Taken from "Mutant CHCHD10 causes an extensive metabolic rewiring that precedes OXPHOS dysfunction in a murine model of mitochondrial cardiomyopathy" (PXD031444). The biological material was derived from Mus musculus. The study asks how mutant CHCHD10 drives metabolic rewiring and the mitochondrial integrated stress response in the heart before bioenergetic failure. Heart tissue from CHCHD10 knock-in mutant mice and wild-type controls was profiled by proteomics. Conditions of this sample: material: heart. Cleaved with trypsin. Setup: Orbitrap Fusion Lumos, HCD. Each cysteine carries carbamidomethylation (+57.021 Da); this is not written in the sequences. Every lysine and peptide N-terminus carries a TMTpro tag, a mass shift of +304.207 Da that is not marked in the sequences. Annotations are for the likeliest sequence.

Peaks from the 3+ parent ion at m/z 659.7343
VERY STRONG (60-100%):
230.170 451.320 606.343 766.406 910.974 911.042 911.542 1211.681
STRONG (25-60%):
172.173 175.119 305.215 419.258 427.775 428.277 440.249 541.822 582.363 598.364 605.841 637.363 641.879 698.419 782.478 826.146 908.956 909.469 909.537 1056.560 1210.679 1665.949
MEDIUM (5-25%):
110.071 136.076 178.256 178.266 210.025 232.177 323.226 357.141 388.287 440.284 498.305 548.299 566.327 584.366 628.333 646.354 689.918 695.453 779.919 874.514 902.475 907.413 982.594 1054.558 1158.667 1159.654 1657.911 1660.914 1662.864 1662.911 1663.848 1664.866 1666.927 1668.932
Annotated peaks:
* 451.320 = y1
* 582.363 = y2
* 782.478 = y4
* 982.594 = y6
* 498.305 = b3²⁺
* 541.822 = b4²⁺
* 598.364 = b5²⁺
* 641.879 = b6²⁺
* 698.419 = b7²⁺
* 305.215 = intact tag
Candidate peptides:
  KEESISLMK (very high, 99%)
Modifications: only the fixed ones
Formula: C69[13C]21H156N14[15N]6O25S
Calculated mass: 1976.1798 Da
Error: +0.6 ppm
Explained intensity: 19%
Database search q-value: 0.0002
Source protein: Structural maintenance of chromosomes protein 3 (Smc3, Q9CW03)
Protein positions: 172-180
Order not shown by the fragments: K1-E3